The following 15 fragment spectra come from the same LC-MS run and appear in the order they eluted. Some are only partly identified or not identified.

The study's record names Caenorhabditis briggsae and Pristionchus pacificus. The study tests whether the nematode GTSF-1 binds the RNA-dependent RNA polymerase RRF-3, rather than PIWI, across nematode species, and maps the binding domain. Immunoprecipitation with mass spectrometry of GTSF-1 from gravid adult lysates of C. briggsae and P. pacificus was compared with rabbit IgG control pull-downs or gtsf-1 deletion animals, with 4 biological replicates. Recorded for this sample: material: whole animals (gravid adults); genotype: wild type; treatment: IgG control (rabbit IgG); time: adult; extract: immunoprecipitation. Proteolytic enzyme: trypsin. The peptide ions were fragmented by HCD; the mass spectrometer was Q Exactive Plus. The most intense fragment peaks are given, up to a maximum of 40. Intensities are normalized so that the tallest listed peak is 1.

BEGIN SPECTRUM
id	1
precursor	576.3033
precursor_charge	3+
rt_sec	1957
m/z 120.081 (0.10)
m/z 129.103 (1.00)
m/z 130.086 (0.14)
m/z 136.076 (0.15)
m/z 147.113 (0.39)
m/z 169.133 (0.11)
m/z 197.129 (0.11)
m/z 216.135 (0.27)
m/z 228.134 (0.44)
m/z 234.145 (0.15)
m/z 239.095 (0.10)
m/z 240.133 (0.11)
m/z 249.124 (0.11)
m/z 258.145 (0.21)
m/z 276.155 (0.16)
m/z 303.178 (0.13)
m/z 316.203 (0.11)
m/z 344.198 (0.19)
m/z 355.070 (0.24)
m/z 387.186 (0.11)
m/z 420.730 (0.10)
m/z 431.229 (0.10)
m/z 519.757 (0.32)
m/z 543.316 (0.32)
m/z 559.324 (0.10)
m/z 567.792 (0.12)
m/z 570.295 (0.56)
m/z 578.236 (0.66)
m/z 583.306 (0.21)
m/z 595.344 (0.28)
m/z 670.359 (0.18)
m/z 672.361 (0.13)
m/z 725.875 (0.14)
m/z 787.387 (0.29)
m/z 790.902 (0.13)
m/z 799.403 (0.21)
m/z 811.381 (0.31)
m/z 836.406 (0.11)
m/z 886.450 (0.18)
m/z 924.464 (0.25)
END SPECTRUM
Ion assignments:
- y1-H2O, 129.10
- y1-NH3, 130.09
- y1, 147.11
- b2-H2O, 240.13
- b2, 258.15
- y2, 276.16
- b3, 387.19
- b7²⁺, 420.73
- y5, 543.32
- precursor-NH3³⁺, 570.30
- b5, 583.31
- y12²⁺, 670.36
- y6, 672.36
- b13²⁺, 725.88
- y7, 787.39
- y14²⁺, 799.40
- y8, 886.45
Top hit: KEEPVKEVDEPVAEK selected as M+1 (near certain, 99%)
Bond coverage: 10 of 14
Observed mass: 1725.888 Da (M+1 peak)

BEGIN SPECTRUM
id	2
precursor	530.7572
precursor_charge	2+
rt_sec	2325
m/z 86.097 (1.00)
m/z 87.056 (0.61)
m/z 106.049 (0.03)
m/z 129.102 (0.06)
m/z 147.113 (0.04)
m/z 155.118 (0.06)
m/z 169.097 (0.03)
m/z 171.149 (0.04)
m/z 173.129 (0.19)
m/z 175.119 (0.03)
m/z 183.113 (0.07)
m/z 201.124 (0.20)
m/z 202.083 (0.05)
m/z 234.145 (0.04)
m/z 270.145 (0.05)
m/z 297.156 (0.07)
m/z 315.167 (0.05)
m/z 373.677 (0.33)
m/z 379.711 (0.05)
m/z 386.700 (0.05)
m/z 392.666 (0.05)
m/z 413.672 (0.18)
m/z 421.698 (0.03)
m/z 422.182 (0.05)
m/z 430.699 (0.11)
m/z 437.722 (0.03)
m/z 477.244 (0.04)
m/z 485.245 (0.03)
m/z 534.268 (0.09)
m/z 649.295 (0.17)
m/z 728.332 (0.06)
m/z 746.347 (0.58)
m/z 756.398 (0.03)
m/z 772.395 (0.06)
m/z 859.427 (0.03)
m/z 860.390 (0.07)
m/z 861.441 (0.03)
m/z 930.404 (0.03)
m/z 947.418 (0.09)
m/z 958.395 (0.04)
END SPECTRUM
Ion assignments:
- imm L/I, 86.10
- imm N, 87.06
- y1-H2O, 129.10
- y1, 147.11
- a2, 173.13
- b2-H2O, 183.11
- b2, 201.12
- internal-SN, 202.08
- y2, 234.15
- b3-H2O, 297.16
- b3, 315.17
- y7²⁺, 373.68
- y8-H2O²⁺, 421.70
- y8-NH3²⁺, 422.18
- y8²⁺, 430.70
- y4, 477.24
- y5, 534.27
- y6, 649.30
- y7-H2O, 728.33
- y7, 746.35
- y8, 860.39
- y9-NH3, 930.40
- y9, 947.42
Top hit: LSNPN(deam)GGWSK (near certain, 99%)
Precursor mass error: +1.2 ppm
Bond coverage: 8 of 9
Observed mass: 1059.500 Da

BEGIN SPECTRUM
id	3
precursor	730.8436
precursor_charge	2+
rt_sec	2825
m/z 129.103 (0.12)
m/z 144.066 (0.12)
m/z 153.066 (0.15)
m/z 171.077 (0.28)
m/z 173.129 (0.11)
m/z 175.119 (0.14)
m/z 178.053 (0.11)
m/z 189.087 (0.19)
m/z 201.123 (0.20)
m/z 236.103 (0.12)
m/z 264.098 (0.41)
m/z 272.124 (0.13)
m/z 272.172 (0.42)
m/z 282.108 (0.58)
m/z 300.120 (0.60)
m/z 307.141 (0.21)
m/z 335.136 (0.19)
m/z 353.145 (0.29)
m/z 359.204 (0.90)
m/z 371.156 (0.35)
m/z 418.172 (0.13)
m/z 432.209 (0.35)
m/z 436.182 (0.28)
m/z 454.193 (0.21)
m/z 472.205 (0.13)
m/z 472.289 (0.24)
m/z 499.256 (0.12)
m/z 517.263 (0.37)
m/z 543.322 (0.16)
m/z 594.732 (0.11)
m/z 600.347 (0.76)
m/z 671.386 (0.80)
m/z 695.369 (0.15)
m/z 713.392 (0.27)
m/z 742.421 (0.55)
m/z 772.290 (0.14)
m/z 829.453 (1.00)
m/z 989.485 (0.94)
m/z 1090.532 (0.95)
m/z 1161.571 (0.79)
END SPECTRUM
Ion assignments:
- a1, 144.07
- internal-IS-CO, 173.13
- y1, 175.12
- internal-IS, 201.12
- a2, 272.12
- y2, 272.17
- b2-H2O, 282.11
- b2, 300.12
- b3-H2O, 353.15
- y3, 359.20
- b3, 371.16
- b4-H2O, 454.19
- b4, 472.21
- y4, 472.29
- y5, 543.32
- y6, 600.35
- y7, 671.39
- y8, 742.42
- b7-H2O, 772.29
- y9, 829.45
- y10, 989.49
- y11, 1090.53
- y12, 1161.57
Top hit: (ac)-EQATC(cam)SAAGAISPR (likely, 80%)
Observed mass: 1459.673 Da

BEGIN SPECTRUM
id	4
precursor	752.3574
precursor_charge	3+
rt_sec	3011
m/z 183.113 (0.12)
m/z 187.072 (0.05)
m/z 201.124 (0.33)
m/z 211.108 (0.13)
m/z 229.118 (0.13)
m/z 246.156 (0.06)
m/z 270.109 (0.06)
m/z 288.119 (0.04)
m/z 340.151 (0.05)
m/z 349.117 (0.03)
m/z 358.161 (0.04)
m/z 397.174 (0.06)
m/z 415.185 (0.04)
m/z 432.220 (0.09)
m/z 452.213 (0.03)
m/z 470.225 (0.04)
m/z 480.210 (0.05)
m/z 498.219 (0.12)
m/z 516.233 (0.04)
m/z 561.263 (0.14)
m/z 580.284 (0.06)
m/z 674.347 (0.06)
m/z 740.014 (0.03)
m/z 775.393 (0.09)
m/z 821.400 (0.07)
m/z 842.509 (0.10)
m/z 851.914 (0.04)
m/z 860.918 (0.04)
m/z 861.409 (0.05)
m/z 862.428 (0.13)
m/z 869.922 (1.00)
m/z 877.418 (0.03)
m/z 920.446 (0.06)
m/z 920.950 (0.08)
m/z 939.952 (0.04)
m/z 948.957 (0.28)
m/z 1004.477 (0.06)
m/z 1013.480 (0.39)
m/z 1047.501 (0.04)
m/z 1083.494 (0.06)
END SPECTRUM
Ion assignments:
- internal-EG, 187.07
- a2, 201.12
- b2-H2O, 211.11
- b2, 229.12
- y2, 246.16
- internal-EGT-H2O, 270.11
- internal-EGT, 288.12
- b3-H2O, 340.15
- b3, 358.16
- b4-H2O, 397.17
- b4, 415.19
- y4, 432.22
- b5-H2O, 498.22
- b5, 516.23
- y5, 561.26
- y6, 674.35
- y7, 775.39
- y15²⁺, 821.40
- y16-H2O²⁺, 860.92
- y16-NH3²⁺, 861.41
- y8, 862.43
- y16²⁺, 869.92
- y17²⁺, 920.45
- y17²⁺+i, 920.95
- y18-H2O²⁺, 939.95
- y18²⁺, 948.96
- y19-H2O²⁺, 1004.48
- y19²⁺, 1013.48
- y10, 1047.50
Top hit: EVEGTPPRPEDNASTIEGEAR selected as M+1 (near certain, 99%)
Bond coverage: 12 of 20
Observed mass: 2254.050 Da (M+1 peak)

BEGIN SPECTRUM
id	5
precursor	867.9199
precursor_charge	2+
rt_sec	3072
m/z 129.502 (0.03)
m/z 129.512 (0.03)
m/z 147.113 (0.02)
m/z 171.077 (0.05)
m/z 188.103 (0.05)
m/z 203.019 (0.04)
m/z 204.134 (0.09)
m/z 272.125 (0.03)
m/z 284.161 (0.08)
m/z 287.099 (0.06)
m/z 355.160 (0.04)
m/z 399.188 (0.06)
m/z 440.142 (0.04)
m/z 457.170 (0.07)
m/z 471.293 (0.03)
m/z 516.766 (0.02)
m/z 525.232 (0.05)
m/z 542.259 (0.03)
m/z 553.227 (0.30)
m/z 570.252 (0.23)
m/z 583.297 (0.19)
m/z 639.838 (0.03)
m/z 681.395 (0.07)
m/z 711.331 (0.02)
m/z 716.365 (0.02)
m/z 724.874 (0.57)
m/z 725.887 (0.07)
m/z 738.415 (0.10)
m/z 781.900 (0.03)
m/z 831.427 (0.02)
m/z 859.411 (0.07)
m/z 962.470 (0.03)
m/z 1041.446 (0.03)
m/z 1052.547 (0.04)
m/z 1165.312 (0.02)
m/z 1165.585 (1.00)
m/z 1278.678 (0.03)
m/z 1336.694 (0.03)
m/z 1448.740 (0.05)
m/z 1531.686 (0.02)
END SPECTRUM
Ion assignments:
- y1, 147.11
- internal-P(ox)G, 171.08
- y2, 204.13
- internal-P(ox)GL, 284.16
- b3, 287.10
- b5-NH3, 440.14
- b5, 457.17
- y5, 471.29
- a6, 542.26
- b6-NH3, 553.23
- b6, 570.25
- y12²⁺, 583.30
- y13²⁺, 639.84
- y7, 681.40
- y15-NH3²⁺, 716.37
- y15²⁺, 724.87
- y8, 738.42
- y16²⁺, 781.90
- precursor-NH3²⁺, 859.41
- y11, 1052.55
- y12, 1165.59
- y13, 1278.68
- y15, 1448.74
Top hit: DGNP(ox)GLP(ox)GEQGPP(ox)GPIGK (likely, 70%)
Observed mass: 1733.825 Da

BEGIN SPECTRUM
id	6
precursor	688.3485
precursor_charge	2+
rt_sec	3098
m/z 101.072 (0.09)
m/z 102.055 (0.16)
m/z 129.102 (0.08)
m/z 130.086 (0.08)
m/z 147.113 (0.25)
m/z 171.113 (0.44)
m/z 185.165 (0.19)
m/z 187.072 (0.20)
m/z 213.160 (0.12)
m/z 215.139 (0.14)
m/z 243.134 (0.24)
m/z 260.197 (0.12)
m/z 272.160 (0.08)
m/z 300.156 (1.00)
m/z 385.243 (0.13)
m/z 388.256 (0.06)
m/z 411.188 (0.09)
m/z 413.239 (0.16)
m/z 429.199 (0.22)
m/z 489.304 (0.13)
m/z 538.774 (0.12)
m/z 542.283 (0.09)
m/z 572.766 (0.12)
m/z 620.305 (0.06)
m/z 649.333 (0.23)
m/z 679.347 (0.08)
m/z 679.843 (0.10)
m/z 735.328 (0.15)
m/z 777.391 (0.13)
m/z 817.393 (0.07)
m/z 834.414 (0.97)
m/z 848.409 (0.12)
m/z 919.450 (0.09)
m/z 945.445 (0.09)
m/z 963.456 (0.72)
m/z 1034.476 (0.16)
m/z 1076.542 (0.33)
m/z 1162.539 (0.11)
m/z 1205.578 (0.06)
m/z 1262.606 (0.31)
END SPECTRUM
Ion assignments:
- imm Q, 101.07
- imm E, 102.06
- a2, 185.17
- b2, 213.16
- y11-H2O²⁺, 572.77
- y6, 620.31
- y7, 735.33
- y8, 848.41
- y9, 919.45
- y10, 1034.48
- y11, 1162.54
Top hit: IVQDALDEASTGR selected as M+1 (very likely, 90%)
Bond coverage: 6 of 12
Observed mass: 1374.682 Da (M+1 peak)

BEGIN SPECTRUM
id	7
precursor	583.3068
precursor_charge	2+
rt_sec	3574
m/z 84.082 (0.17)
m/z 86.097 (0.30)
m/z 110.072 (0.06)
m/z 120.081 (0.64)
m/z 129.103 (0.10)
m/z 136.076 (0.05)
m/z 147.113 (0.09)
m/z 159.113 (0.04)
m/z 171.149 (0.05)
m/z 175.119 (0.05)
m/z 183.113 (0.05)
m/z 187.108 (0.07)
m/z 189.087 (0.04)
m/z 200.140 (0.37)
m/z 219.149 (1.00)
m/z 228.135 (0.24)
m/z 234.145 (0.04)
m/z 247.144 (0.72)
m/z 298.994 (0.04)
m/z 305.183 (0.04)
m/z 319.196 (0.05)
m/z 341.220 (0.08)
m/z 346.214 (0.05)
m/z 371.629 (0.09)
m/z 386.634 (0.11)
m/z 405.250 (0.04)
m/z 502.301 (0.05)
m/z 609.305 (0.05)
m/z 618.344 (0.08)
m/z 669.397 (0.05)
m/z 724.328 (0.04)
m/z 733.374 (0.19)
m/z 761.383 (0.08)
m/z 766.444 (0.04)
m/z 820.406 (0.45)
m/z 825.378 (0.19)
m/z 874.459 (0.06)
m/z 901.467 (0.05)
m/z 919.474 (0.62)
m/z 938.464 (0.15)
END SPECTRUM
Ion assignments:
- imm K-NH3, 84.08
- imm L/I, 86.10
- imm F, 120.08
- y1-H2O, 129.10
- y1, 147.11
- internal-VS-CO, 159.11
- internal-VS, 187.11
- a2, 219.15
- b2, 247.14
- y3, 319.20
- b3, 346.21
- y6, 618.34
- y7, 733.37
- y8, 820.41
- y9-H2O, 901.47
- y9, 919.47
Top hit: FVVSN(deam)GIEATK (near certain, 99%)
Precursor mass error: -3.1 ppm
Bond coverage: 6 of 10
Observed mass: 1164.599 Da

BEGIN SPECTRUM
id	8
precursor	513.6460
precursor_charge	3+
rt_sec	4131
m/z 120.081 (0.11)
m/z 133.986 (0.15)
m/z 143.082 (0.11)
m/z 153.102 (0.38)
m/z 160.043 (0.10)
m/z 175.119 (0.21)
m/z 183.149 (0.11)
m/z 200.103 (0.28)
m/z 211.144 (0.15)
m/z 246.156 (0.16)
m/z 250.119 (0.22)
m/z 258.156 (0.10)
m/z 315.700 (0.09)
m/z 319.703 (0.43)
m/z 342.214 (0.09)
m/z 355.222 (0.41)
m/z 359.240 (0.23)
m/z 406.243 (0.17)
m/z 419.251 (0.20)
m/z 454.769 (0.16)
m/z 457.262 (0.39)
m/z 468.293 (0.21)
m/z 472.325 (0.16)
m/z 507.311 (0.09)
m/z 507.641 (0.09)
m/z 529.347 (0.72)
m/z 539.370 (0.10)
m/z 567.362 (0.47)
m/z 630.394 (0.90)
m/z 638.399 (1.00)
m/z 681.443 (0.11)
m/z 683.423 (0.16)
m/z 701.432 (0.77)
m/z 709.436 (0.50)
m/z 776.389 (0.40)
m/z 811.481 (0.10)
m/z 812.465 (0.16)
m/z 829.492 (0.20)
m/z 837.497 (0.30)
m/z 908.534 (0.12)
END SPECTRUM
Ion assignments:
- internal-AA, 143.08
- y1, 175.12
- internal-PL-CO, 183.15
- internal-AQ, 200.10
- internal-PL, 211.14
- y2, 246.16
- b2, 258.16
- y6²⁺, 315.70
- b6²⁺, 319.70
- y3-NH3, 342.21
- b7²⁺, 355.22
- y3, 359.24
- y8-H2O²⁺, 406.24
- b8²⁺, 419.25
- b9²⁺, 454.77
- b4, 468.29
- y4, 472.33
- precursor-H2O³⁺, 507.31
- precursor-NH3³⁺, 507.64
- y5, 529.35
- a5, 539.37
- b5, 567.36
- y6, 630.39
- b6, 638.40
- a7, 681.44
- y7-H2O, 683.42
- y7, 701.43
- b7, 709.44
- y8-H2O, 811.48
- y8-NH3, 812.47
- y8, 829.49
- b8, 837.50
- b9, 908.53
Top hit: TRPLVAAQATGLLAR selected as M+1 (near certain, 99%)
Bond coverage: 12 of 14
Observed mass: 1537.916 Da (M+1 peak)

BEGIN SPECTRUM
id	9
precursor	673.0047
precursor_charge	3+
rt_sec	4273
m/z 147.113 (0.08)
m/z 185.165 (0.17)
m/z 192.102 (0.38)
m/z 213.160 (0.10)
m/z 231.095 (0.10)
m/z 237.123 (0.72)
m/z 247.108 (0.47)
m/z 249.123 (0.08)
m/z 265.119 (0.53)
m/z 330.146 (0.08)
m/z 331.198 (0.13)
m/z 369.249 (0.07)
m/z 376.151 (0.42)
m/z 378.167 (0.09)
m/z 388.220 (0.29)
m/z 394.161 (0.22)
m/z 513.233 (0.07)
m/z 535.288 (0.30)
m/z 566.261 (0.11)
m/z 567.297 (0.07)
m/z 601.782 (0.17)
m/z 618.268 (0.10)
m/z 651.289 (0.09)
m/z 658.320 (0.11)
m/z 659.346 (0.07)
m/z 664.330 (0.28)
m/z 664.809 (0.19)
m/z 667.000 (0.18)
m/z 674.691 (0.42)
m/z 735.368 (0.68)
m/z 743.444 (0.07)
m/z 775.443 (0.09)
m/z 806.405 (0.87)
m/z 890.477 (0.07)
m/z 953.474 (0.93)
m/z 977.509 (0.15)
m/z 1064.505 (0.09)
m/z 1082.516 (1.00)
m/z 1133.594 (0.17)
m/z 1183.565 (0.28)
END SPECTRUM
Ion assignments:
- b3-NH3, 330.15
- y11²⁺, 566.26
- y12²⁺, 601.78
- y13²⁺, 658.32
- y7, 659.35
- precursor-H2O³⁺, 667.00
Top hit: QFANQLIAN(deam)GHYDAGAVAR (toss-up, 55%)
Observed mass: 2015.992 Da

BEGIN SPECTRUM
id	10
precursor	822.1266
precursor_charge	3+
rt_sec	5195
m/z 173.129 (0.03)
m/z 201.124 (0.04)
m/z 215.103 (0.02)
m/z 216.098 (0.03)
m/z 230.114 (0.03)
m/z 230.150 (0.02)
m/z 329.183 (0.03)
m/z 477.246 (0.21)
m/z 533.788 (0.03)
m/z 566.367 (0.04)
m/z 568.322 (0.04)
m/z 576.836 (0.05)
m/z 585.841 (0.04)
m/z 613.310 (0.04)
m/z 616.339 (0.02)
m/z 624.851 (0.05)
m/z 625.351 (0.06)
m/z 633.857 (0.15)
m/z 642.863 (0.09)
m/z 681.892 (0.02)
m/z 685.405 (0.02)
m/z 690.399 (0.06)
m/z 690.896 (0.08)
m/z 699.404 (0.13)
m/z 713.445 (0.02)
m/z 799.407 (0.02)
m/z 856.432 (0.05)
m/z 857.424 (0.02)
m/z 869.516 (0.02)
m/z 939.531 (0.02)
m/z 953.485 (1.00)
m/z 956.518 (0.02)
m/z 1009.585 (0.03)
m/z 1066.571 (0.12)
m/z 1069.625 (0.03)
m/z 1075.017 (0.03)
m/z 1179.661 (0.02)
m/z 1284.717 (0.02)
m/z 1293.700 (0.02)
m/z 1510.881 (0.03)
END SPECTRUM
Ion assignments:
- internal-TV-CO, 173.13
- internal-TV, 201.12
- internal-TN, 216.10
- b2, 230.11
- internal-TK, 230.15
- internal-ITN, 329.18
- y8²⁺, 477.25
- y9²⁺, 533.79
- b11-H2O²⁺, 576.84
- b11²⁺, 585.84
- y4, 613.31
- b12-H2O²⁺, 633.86
- b12²⁺, 642.86
- b13-H2O²⁺, 690.40
- b13-NH3²⁺, 690.90
- b13²⁺, 699.40
- y6, 799.41
- y7, 856.43
- b8, 869.52
- y8, 953.49
- y9, 1066.57
- b10, 1069.63
- y10, 1179.66
- b12, 1284.72
- y11, 1293.70
- b14, 1510.88
Top hit: QTITKPTVSITNLLPGSVYQFR selected as M+1 (very likely, 90%)
Bond coverage: 10 of 21
Observed mass: 2463.358 Da (M+1 peak)

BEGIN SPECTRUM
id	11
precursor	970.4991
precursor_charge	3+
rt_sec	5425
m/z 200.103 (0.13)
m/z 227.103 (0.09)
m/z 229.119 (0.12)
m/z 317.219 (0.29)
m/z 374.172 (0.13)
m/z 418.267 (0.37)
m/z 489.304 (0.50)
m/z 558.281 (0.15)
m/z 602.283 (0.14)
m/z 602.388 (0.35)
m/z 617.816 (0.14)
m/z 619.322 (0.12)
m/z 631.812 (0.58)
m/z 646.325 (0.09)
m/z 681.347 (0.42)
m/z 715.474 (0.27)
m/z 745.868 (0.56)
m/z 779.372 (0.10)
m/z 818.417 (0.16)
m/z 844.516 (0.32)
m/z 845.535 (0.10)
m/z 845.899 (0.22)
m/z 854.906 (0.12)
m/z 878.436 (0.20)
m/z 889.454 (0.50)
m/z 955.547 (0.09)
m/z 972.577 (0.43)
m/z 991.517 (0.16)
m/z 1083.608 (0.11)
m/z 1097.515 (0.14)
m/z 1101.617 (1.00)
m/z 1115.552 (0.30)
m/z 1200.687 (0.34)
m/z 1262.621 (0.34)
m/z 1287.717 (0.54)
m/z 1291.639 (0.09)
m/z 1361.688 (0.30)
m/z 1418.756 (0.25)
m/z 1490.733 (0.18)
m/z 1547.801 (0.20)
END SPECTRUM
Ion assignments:
- b2, 200.10
- internal-PE, 227.10
- internal-VE, 229.12
- y3, 317.22
- internal-PEF, 374.17
- y4, 418.27
- y5, 489.30
- b11²⁺, 558.28
- internal-PEFVE, 602.28
- y6, 602.39
- internal-PIHAEA, 619.32
- b12²⁺, 631.81
- b13²⁺, 681.35
- y7, 715.47
- b14²⁺, 745.87
- b8, 818.42
- y8, 844.52
- b16-H2O²⁺, 845.90
- b16²⁺, 854.91
- b9, 889.45
- y9-NH3, 955.55
- y9, 972.58
- y10-H2O, 1083.61
- b20²⁺, 1097.52
- y10, 1101.62
- b11, 1115.55
- y11, 1200.69
- b12, 1262.62
- y12, 1287.72
- b13, 1361.69
- y13, 1418.76
- b14, 1490.73
- y14, 1547.80
Top hit: AQAPIHAEAPEFVEMSVEQEILATGIK selected as M+1 (near certain, 99%)
Bond coverage: 17 of 26
Observed mass: 2908.475 Da (M+1 peak)

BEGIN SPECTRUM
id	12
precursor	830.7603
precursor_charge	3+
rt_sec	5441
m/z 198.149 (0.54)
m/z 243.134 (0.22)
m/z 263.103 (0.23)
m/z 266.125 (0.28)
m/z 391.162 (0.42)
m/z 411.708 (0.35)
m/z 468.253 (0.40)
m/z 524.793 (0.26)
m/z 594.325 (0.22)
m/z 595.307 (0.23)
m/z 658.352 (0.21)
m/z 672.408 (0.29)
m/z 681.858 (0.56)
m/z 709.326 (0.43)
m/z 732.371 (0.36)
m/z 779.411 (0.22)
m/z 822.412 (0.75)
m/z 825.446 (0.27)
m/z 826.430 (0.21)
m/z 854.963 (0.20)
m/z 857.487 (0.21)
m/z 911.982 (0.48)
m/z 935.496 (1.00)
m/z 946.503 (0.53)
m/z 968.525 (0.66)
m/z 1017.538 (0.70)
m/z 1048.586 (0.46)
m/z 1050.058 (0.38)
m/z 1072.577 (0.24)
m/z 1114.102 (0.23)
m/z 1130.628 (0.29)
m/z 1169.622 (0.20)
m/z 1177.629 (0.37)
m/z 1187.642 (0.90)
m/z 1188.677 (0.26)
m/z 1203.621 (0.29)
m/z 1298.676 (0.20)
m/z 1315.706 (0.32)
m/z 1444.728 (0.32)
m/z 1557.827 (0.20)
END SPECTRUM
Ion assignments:
- b2, 263.10
- b3, 391.16
- y6, 672.41
- y16²⁺, 854.96
- y8, 857.49
- y17²⁺, 911.98
- y18²⁺, 968.53
- y19²⁺, 1050.06
- y10, 1072.58
- y11, 1203.62
- y12-H2O, 1298.68
Top hit: FDQYLNALAHIMNTGQGVVLER selected as M+1 (very likely, 90%)
Bond coverage: 9 of 21
Observed mass: 2489.259 Da (M+1 peak)

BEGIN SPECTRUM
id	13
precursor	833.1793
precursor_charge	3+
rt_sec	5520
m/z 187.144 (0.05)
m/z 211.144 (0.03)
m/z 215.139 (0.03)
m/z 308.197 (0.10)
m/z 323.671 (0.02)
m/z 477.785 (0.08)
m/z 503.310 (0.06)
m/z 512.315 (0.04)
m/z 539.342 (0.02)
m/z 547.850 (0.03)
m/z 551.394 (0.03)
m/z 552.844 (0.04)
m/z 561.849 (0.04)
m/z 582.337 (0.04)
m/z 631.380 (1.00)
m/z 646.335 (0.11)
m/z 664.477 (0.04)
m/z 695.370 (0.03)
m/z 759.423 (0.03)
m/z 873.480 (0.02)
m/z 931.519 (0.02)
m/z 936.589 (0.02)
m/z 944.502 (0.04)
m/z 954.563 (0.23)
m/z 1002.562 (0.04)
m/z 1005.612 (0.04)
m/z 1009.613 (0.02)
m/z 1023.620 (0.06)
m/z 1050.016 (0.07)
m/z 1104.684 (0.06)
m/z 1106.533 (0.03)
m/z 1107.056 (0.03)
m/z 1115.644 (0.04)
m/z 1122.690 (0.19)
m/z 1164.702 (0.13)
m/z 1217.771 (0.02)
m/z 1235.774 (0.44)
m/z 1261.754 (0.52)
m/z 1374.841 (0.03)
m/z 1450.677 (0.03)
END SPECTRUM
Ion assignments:
- b4-NH3²⁺, 211.14
- b3-NH3, 308.20
- y10²⁺, 477.79
- b10-H2O²⁺, 503.31
- b10²⁺, 512.32
- b5, 551.39
- b11-H2O²⁺, 552.84
- b11²⁺, 561.85
- y13²⁺, 631.38
- b6, 664.48
- b9, 936.59
- y10, 954.56
- b10-H2O, 1005.61
- b10, 1023.62
- b11-H2O, 1104.68
- b11, 1122.69
- y12, 1164.70
- b12-H2O, 1217.77
- b12, 1235.77
- y13, 1261.75
- y14, 1374.84
Top hit: KPVLLLGSQSVLPPIPAAELAAAIK selected as M+1 (very likely, 90%)
Bond coverage: 8 of 24
Observed mass: 2496.516 Da (M+1 peak)

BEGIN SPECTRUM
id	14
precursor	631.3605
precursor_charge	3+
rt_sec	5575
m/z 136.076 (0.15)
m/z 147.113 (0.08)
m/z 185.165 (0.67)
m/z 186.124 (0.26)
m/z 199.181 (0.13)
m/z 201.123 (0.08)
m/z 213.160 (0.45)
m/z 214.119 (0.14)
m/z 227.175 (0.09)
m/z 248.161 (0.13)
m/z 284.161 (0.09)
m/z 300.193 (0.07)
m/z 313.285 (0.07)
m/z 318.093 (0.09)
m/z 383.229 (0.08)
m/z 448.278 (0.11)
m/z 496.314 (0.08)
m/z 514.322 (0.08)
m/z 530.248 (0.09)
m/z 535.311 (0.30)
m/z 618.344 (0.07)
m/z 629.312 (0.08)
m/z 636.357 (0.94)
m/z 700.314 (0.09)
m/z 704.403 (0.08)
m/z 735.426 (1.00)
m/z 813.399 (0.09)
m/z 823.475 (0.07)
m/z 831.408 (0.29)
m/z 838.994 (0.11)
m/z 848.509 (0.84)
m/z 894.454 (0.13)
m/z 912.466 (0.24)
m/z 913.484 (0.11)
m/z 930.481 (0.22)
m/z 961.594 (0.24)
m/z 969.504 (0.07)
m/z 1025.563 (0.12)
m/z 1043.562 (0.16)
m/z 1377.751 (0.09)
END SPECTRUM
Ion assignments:
- y1, 147.11
- a2, 185.17
- internal-II-CO, 199.18
- internal-LS, 201.12
- b2, 213.16
- internal-II, 227.18
- y2, 248.16
- b3, 300.19
- internal-SDD, 318.09
- b4-H2O, 383.23
- y4, 448.28
- b5-H2O, 496.31
- b5, 514.32
- y5, 535.31
- y6-H2O, 618.34
- y6, 636.36
- y7, 735.43
- b8-H2O, 813.40
- b8, 831.41
- y8, 848.51
- b9-H2O, 912.47
- b9, 930.48
- y9, 961.59
- b10, 1043.56
- y13, 1377.75
Top hit: VLSTISDDVIIVTSSLTK selected as M+1 (near certain, 99%)
Bond coverage: 12 of 17
Observed mass: 1891.060 Da (M+1 peak)

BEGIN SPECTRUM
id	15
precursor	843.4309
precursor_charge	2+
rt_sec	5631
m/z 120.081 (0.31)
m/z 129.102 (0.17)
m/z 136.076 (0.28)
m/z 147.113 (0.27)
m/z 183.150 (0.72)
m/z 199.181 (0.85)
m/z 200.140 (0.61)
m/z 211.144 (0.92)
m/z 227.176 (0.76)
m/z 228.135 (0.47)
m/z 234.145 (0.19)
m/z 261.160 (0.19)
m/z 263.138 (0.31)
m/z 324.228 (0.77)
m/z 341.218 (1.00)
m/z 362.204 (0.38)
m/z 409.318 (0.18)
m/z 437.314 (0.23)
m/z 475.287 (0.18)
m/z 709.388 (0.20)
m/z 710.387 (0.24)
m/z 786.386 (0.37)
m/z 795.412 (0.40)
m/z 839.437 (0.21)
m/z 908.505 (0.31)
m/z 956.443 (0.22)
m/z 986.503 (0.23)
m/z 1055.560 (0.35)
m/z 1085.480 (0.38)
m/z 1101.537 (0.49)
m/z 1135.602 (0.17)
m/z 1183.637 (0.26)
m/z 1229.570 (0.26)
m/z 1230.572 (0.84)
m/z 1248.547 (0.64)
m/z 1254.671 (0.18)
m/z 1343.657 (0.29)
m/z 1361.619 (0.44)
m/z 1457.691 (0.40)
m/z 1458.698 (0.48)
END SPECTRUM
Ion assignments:
- imm F, 120.08
- y1-H2O, 129.10
- imm Y, 136.08
- y1, 147.11
- a2, 183.15
- b2, 211.14
- y2, 234.15
- b3, 324.23
- a4, 409.32
- b4, 437.31
- y13²⁺, 786.39
- y8, 956.44
- y9, 1085.48
- y10, 1248.55
- y11, 1361.62
- y12-NH3, 1457.69
- y12-NH3+i, 1458.70
Top hit: LPILYEMESDFLSK selected as M+1 (near certain, 99%)
Bond coverage: 8 of 13
Observed mass: 1684.847 Da (M+1 peak)